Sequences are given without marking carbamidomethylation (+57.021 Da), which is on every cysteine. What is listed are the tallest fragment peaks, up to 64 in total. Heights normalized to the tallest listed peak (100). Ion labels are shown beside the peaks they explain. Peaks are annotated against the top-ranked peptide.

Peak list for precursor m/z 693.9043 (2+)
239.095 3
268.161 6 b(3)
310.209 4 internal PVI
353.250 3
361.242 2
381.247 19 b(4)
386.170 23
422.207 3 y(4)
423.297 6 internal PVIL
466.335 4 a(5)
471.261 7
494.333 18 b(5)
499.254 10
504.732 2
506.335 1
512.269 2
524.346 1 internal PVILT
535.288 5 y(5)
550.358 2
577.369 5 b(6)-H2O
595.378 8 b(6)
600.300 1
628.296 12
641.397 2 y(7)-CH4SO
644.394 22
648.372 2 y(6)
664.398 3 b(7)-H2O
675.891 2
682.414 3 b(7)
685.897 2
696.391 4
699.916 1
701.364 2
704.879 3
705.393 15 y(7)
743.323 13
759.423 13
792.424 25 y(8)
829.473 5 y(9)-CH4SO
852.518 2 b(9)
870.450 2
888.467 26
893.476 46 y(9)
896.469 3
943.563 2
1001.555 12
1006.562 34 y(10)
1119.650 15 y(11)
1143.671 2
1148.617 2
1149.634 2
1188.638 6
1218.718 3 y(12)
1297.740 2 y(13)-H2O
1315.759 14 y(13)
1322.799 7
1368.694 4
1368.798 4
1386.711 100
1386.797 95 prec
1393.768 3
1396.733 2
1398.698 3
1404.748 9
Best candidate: APVILTSGILM[Oxidation]GAK
Est. probability: 0.99
Alternative assignments: nothing close
PTMs: oxidation on M11 | Calculated mass: 1385.7952 Da | Matched intensity: 52% | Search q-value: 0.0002 | Precursor neutral mass: 1385.794 Da

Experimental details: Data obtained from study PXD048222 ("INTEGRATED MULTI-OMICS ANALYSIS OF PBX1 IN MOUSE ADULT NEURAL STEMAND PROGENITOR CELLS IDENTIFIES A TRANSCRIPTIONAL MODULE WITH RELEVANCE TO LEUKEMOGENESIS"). Derived from Mus musculus. Proteins were cut into peptides with trypsin. Instrument of acquisition: timsTOF Pro 2. The software merged each recognised isotope cluster into one peak at charge 1.